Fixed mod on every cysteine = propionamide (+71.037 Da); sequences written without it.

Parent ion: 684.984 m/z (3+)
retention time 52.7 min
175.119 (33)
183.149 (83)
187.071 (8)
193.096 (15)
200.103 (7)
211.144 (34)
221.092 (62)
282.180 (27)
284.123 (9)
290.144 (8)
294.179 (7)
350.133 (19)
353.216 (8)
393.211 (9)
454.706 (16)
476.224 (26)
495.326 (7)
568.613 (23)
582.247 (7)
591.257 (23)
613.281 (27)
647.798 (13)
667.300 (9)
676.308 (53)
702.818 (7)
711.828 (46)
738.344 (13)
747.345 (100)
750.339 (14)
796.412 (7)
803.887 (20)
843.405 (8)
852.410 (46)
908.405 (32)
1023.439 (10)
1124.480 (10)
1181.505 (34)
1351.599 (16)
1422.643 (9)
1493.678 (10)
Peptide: YGEPIAAGLGTDGTHHWDR (very high, 99%)
Formula: C90H129N27O29 | Monoisotopic mass: 2051.9450 Da | Backbone bonds with an ion: 16 of 18 | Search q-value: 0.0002 | Source protein: Dihydropyrimidinase (DPYS, E1BFN6) | Location: 306-324 | Species: Bos taurus | Specificity: one end was not made by the enzyme
Peak annotations: 175.119: y1, 183.149: internal PI-CO, 187.071: internal GE, 193.096: a2, 200.103: internal AAG, 211.144: internal PI, 221.092: b2, 282.180: internal PIA, 284.123: internal GEP, 290.144: y2, 350.133: b3, 353.216: internal PIAA, 454.706: y7(2+), 476.224: y3, 568.613: y16(3+), 582.247: y10-H2O(2+), 591.257: y10(2+), 613.281: y4, 647.798: y11(2+), 667.300: y12-H2O(2+), 676.308: y12(2+), 702.818: y13-H2O(2+), 711.828: y13(2+), 738.344: y14-H2O(2+), 747.345: y14(2+), 750.339: y5, 803.887: y15(2+), 843.405: y16-H2O(2+), 852.410: y16(2+), 908.405: y7, 1023.439: y8, 1124.480: y9, 1181.505: y10, 1351.599: y12, 1422.643: y13, 1493.678: y14

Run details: In terms of species, the sample is from Bos taurus. Conditions of this sample: strain: German Holstein; material: kidney cortex and medulla; medium: total mixed ration, 15% crude protein. Proteolysis was carried out with trypsin. Spectrometer: Q Exactive HF.